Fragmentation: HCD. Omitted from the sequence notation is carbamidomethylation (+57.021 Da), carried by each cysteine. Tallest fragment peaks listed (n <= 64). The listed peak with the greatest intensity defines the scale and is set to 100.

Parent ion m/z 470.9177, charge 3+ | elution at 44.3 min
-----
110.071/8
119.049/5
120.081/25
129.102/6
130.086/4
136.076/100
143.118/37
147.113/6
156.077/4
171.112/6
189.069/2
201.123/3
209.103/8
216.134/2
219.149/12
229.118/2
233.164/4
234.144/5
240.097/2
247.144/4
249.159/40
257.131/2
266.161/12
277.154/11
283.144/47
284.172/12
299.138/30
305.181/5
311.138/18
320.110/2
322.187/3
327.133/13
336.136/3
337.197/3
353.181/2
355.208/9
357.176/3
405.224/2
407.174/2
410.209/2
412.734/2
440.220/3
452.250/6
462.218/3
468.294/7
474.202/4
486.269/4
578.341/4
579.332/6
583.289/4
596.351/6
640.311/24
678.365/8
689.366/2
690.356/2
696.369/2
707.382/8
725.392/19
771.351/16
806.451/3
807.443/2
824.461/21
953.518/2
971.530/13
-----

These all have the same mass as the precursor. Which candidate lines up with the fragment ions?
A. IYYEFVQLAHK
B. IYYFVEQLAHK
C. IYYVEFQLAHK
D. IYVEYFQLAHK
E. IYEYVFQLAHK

B
Series b and y, matched ions: 9 for A, 12 for B, 9 for C, 6 for D and 6 for E.

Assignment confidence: 0.99
Fragment ions: immonium H 110.071, immonium F 120.081, y1-H2O 129.102, y1-NH3 130.086, immonium Y 136.076, y1 147.113, int VE-CO 201.123, int AH 209.103, int FV-CO 219.149, int VE 229.118, int FV 247.144, a2 249.159, y2-H2O 266.161, b2 277.154, int YF-CO 283.144, y2 284.172, int YY-CO 299.138, int YF 311.138, int LAH 322.187, int YY 327.133, y3-H2O 337.197, y3 355.208, int VEQ 357.176, int YFV 410.209, y7++ 412.734, b3 440.220, y4 468.294, int YYF 474.202, y8++ 486.269, y5 596.351, y6-H2O 707.382, y6 725.392, y7-H2O 806.451, y7 824.461, y8-H2O 953.518, y8 971.530